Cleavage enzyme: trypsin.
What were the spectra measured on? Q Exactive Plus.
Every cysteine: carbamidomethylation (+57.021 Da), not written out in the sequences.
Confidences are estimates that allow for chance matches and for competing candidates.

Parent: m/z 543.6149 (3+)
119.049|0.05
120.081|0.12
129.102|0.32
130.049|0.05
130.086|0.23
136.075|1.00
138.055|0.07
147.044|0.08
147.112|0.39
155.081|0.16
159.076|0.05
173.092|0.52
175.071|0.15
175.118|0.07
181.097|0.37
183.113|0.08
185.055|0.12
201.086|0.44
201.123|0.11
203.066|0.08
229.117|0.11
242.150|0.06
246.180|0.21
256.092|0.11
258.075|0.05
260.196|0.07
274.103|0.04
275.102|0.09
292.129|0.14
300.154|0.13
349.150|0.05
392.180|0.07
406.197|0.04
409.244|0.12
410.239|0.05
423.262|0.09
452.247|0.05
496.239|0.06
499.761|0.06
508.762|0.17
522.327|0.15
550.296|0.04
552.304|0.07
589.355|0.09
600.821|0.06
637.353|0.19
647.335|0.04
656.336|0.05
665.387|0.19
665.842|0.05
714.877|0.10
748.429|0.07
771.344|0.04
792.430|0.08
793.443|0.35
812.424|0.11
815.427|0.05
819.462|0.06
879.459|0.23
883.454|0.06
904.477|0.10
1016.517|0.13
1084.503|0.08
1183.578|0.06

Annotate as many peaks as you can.
129.10 is y1-H2O, 130.09 is y1-NH3, 147.11 is y1, 173.09 is a2, 201.09 is b2, 246.18 is y2, 300.15 is b3, 499.76 is y10-H2O(2+), 508.76 is y10(2+), 600.82 is y12(2+), 656.34 is y13-H2O(2+), 714.88 is y14(2+), 792.43 is y8, 879.46 is y9, 1016.52 is y10

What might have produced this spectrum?
AEVEALHSSGMTAVVK (secure, 99%)
Looks chimeric with: DSAM[Oxidation]LEYLK, 2+, precursor 543.26. Ions: 203.07 is b2, 260.20 is y2, 274.10 is b3, 423.26 is y3, 552.30 is y4, 665.39 is y5, 812.42 is y6, 883.45 is y7